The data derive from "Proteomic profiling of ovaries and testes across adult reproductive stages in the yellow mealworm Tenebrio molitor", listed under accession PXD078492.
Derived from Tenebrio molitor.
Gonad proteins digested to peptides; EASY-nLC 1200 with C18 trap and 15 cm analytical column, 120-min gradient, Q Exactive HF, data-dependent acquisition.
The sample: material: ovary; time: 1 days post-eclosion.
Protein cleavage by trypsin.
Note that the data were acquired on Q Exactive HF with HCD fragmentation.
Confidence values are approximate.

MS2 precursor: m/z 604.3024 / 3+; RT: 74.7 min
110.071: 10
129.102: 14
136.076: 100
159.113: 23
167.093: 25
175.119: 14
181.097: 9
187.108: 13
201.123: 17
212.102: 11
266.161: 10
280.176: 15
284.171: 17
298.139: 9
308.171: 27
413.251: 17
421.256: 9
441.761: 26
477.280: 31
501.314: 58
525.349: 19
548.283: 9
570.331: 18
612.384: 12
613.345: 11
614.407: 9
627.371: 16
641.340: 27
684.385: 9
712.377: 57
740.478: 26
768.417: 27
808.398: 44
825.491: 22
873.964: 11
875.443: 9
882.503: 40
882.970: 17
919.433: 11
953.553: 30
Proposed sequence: [+57.0215]-HLLGYAYQPYTYHK, probability 0.40; or H[+57.0215]LLGYAYQPYTYHK, probability 0.35
The doubt is over which residue is modified.
Precursor neutral mass: 1809.885 Da
Fragment matches for the leading candidate:
110.071: 10 immonium H
129.102: 14 y(1)-18
136.076: 100 immonium Y
159.113: 23 ?
167.093: 25 a(1)
175.119: 14 ?
181.097: 9 ?
187.108: 13 ?
201.123: 17 ?
212.102: 11 ?
266.161: 10 y(2)-18
280.176: 15 a(2)
284.171: 17 y(2)
298.139: 9 ?
308.171: 27 b(2)
413.251: 17 ?
421.256: 9 b(3)
441.761: 26 ?
477.280: 31 ?
501.314: 58 ?
525.349: 19 ?
548.283: 9 y(4)
570.331: 18 ?
612.384: 12 ?
613.345: 11 a(5)
614.407: 9 ?
627.371: 16 ?
641.340: 27 b(5)
684.385: 9 a(6)
712.377: 57 b(6)
740.478: 26 ?
768.417: 27 ?
808.398: 44 y(6)
825.491: 22 ?
873.964: 11 ?
875.443: 9 b(7)
882.503: 40 ?
882.970: 17 ?
919.433: 11 y(7)-17
953.553: 30 ?